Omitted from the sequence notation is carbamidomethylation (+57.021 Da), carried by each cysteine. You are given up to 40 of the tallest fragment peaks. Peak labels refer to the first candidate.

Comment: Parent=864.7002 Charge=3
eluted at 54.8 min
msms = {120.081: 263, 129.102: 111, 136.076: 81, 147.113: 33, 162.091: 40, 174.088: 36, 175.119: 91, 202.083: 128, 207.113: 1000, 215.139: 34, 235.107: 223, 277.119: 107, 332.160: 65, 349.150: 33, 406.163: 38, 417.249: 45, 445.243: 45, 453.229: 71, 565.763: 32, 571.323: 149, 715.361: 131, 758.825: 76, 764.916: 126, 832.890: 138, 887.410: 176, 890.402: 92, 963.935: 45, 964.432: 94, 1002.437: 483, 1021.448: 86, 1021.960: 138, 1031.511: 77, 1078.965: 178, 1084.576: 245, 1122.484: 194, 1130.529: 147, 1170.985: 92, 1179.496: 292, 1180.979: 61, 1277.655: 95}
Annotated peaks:
mz,ion
175.119,y1 +R
453.229,y3 +FM
715.361,y5 +YV
887.410,y7 +GD
1002.437,y8 +N[Deamidated]
1130.529,y9 +K
565.763,y9++
832.890,y13++
890.402,y14++ +D
963.935,y15++ +F
1021.448,y16++ +D
1078.965,y17++ +D
1122.484,y18++ +S
1179.496,y19++ +N
235.107,b2 +SF
349.150,b3 +N
1170.985,y19-NH3++
207.113,a2
174.088,int(NS-CO)
202.083,int(NS)
120.081,imm(F)
136.076,imm(Y)
964.432,y15++ iso1
Proposed sequence: SFNSDDFDYEELKN[Deamidated]GDYVFMR
Reliability: 99%
Modifications: deamidation on N14
Chemical formula: C115H158N26O41S
Matched intensity: 73%
Bond coverage: 13 of 20
From protein: Glucose-induced degradation protein 4 homolog (GID4, Q8IVV7)
Residues: 214-234
Measured neutral mass: 2591.079 Da
Residues whose order the peaks leave open: S1-F2, Y9-L12, G15-D16, Y17-V18, F19-M20

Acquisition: Taxon: Homo sapiens. Cleaved with trypsin. Ions fragmented via HCD.